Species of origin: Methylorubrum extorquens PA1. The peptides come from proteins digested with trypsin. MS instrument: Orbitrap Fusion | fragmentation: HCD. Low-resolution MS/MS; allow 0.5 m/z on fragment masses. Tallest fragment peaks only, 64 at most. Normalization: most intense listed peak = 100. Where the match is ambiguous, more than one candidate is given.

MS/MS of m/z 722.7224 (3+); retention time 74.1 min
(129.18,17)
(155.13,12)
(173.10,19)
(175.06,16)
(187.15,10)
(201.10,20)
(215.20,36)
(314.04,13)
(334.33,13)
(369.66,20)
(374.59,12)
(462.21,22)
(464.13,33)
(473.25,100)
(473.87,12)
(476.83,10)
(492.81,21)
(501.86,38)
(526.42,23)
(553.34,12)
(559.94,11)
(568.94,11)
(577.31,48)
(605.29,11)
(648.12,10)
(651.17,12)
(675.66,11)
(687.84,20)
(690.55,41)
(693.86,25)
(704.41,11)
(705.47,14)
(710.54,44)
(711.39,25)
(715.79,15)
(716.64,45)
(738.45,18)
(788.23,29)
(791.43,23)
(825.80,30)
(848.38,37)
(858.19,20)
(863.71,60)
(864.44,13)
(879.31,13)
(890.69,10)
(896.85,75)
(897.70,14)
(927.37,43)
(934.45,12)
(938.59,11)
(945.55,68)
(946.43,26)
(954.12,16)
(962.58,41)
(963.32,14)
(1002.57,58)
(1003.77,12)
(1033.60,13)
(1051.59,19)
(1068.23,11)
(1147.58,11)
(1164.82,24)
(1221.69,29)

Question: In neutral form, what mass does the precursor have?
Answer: In daltons, 2165.145, from (m/z − 1.00728) × 3.

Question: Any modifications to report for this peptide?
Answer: No.

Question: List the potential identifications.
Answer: EIAPNRLADALGPGTLDSLSR 99%

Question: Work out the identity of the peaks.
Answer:
ion	m/z
y1	175.06
y4	462.21
y5	577.31
y6	690.55
y7	791.43
y8	848.38
y9	945.55
y9(2+)	473.25
y10	1002.57
y10(2+)	501.86
y18(2+)	927.37
y19(2+)	962.58
b10	1051.59
b10(2+)	526.42
b12	1221.69
b18(2+)	896.85
y10-H2O(2+)	492.81
b10-H2O	1033.60
a2	215.20
y9 iso1	946.43
y10 iso1	1003.77

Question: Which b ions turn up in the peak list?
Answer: b10, b12 and b18.

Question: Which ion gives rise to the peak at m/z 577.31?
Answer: Ion: y5. m/z: 577.31. Corresponds to the last 5 residues (DSLSR), charge 1+.

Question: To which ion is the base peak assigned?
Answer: At m/z 473.25 the ion is y9(2+), which denotes the last 9 residues (PGTLDSLSR), charge 2+.

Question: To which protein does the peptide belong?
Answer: DUF937 domain-containing protein (TK0001_1414, A0A2N9AKY9), residues 166 to 186 (other genes whose proteins hold it: 1).